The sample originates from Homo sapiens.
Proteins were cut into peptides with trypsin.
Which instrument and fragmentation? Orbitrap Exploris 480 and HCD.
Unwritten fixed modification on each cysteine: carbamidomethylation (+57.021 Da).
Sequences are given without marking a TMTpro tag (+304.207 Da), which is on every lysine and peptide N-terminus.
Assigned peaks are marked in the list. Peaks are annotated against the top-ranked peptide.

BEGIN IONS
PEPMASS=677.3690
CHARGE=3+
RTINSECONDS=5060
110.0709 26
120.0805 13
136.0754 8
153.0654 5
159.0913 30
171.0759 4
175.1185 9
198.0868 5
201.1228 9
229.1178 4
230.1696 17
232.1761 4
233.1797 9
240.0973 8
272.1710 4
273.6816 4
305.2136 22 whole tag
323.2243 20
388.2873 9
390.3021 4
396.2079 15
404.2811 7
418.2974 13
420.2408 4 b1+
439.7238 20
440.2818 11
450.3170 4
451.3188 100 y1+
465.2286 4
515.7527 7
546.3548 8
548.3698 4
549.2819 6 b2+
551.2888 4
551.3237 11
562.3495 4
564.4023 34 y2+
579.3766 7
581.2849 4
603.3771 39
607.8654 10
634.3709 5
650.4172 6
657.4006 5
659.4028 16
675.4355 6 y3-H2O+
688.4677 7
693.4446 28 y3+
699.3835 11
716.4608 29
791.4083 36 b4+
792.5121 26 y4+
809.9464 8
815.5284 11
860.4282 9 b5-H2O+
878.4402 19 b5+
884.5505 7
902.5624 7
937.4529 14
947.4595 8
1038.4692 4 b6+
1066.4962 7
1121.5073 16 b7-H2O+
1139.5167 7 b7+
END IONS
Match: DEELSCTVVELK - very strong, 99%
Molecular formula: C75[13C]14H150N16[15N]4O30S | Calculated mass: 2029.0899 Da | Precursor mass error: -2.3 ppm | Share of listed intensity explained: 39% | Cleavages seen: 10 of 11 | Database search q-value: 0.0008 | Source protein: Alpha-1-antichymotrypsin (SERPINA3, P01011) | Measured neutral mass: 2029.085 Da